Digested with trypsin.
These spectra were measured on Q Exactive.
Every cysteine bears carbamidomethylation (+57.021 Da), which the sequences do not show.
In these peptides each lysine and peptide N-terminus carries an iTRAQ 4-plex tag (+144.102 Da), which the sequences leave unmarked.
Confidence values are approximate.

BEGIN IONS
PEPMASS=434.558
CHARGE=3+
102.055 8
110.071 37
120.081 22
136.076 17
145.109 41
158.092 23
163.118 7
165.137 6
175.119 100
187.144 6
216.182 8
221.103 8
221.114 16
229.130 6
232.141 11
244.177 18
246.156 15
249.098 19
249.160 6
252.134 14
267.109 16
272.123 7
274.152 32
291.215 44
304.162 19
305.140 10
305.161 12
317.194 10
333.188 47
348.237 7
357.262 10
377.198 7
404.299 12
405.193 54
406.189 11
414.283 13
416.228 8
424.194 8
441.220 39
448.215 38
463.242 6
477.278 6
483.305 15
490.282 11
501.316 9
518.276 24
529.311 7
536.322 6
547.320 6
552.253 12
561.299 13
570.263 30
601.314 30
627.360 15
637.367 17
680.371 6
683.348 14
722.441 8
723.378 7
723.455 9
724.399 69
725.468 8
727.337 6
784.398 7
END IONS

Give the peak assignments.
y1 175.119
y2 304.162
y3 441.220
y3²⁺ 221.114
y4 570.263
y5 683.348
y6 784.398
b1 274.152
b2 405.193
b3 518.276
y1-NH3 158.092
y3-NH3 424.194
y4-H2O 552.253
b4-H2O 601.314
a1 246.156
a2 377.198
a3 490.282
EH-H2O internal 249.098
EH internal 267.109
imm. E 102.055
imm. H 110.071
intact tag 145.109

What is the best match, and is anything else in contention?
EMITLEHER [99%]

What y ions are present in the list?
y1, y2, y3, y4, y5 and y6.

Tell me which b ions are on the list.
b1, b2 and b3.